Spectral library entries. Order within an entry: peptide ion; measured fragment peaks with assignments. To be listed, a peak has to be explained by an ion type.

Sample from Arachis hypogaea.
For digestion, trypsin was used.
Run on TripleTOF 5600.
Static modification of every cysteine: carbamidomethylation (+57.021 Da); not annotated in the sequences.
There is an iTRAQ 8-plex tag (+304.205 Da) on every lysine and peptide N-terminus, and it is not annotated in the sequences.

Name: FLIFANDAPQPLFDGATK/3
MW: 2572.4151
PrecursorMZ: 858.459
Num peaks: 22
305.209 15 cleaved tag
358.214 12 internal PLF
424.276 10 a1
448.189 10 internal FAND
451.326 33 y1
452.280 100 b1
473.234 10 internal PLFD
537.359 21 a2
552.374 13 y2
565.366 99 b2
623.398 17 y3
650.454 14 a3
678.447 59 b3
680.416 23 y4
795.455 24 y5
825.513 10 b4
942.529 30 y6
1010.593 10 b6
1125.632 33 b7
1152.663 10 y8
1196.678 29 b8
1421.772 15 b10
Probability correct: 0.99

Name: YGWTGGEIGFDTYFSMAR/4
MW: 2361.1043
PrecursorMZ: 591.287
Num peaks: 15
102.056 14 immonium E
136.077 55 immonium Y
159.093 100 immonium W
305.212 27 cleaved tag
377.192 11 y3
464.229 39 y4
468.267 15 b1
525.301 25 b2
526.297 11 b2 isotope
611.299 34 y5
683.373 22 a3
711.371 14 b3
812.417 13 b4
875.428 14 y7
1055.505 19 b7
Probability correct: 0.99

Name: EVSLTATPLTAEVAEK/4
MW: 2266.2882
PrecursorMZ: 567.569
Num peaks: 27
145.098 19 internal TA-CO
173.088 19 internal TA
183.148 44 internal PL-CO
201.083 10 internal AE
211.146 18 internal PL
294.184 25 internal TPL-H2O
305.209 19 cleaved tag
312.189 18 internal TPL
383.227 11 internal ATPL
434.248 100 b1
451.315 71 y1
505.318 10 a2
533.320 47 b2
562.343 19 y2-H2O
580.361 25 y2
592.346 12 a3
602.344 36 b3-H2O
620.354 56 b3
651.397 40 y3
715.438 11 b4-H2O
733.446 12 b4
750.467 14 y4
816.459 31 b5-H2O
834.508 10 b5
905.539 9 b6
988.561 12 b7-H2O
1006.566 24 b7
Probability correct: 0.99

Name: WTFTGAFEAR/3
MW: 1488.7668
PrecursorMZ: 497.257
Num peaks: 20
158.097 25 y1-NH3
159.074 41 internal TG
159.091 59 immonium W
175.118 81 y1
229.127 43 y2-NH3
230.116 28 internal TGA
246.156 85 y2
277.116 40 internal FE
305.209 42 cleaved tag
375.207 19 y3
463.284 40 a1
491.297 46 b1
522.257 40 y4
564.348 12 a2
574.329 69 b2-H2O
592.337 31 b2
593.300 41 y5
650.317 100 y6
751.366 87 y7
898.422 17 y8
Probability correct: 0.99